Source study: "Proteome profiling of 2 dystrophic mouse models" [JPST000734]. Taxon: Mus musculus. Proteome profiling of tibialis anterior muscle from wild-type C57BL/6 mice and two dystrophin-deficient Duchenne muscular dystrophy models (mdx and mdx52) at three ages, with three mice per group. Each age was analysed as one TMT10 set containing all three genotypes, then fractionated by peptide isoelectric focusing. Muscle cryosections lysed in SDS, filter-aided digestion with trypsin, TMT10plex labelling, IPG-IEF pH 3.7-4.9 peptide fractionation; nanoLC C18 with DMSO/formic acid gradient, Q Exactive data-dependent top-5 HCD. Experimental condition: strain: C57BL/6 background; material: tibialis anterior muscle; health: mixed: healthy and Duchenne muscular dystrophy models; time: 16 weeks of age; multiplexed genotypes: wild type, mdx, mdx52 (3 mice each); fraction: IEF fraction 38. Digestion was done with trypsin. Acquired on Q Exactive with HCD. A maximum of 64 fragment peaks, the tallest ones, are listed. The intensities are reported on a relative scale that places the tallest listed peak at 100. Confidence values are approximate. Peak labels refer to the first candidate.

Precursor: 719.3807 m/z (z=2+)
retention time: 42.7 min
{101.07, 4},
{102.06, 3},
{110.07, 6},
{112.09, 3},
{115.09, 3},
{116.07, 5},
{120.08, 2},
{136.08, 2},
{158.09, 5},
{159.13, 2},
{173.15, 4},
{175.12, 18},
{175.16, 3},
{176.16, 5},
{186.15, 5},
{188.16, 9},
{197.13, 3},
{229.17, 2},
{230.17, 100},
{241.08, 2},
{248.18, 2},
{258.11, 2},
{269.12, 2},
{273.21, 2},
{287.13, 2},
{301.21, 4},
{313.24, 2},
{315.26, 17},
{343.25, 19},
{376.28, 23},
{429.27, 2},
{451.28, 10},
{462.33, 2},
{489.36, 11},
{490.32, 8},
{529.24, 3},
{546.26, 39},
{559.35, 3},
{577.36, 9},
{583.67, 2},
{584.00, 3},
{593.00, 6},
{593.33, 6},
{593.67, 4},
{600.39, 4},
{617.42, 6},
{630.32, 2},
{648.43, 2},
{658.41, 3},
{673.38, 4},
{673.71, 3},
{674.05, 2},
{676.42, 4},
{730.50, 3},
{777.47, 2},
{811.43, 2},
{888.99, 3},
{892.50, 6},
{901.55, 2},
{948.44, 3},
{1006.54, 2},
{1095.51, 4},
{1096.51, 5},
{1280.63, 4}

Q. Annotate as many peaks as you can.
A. 175.12 (y1 +R); 546.26 (y5); 948.44 (y9); 1095.51 (y10 +F); 343.25 (b1 +[TMT6plex]-I); 490.32 (b2 +F); 577.36 (b3 +S); 676.42 (b4 +V); 777.47 (b5 +T); 892.50 (b6 +N[Deamidated]); 1006.54 (b8 +GG); 158.09 (y1-NH3); 287.13 (y2-NH3); 529.24 (y5-NH3); 559.35 (b3-H2O); 658.41 (b4-H2O); 315.26 (a1); 462.33 (a2); 648.43 (a4); 101.07 (imm(Q)); 102.06 (imm(E)); 112.09 (imm(R-NH3)); 120.08 (imm(F)); 230.17 (intact tag); 1096.51 (y10 13C)

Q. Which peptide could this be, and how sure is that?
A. [TMT6plex]-IFSVTN[Deamidated]GGQER
Probability: 99%

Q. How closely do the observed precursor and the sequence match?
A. Referenced to the computed m/z of 719.3804, the error is +0.4 ppm.

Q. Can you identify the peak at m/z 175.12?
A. For m/z 175.12, the assignment is y1: the last residue (R), charge 1+.

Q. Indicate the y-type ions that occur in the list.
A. y1, y5, y9 and y10.

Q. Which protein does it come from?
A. Amine oxidase [flavin-containing] A (Maoa, Q64133), residues 207 to 217.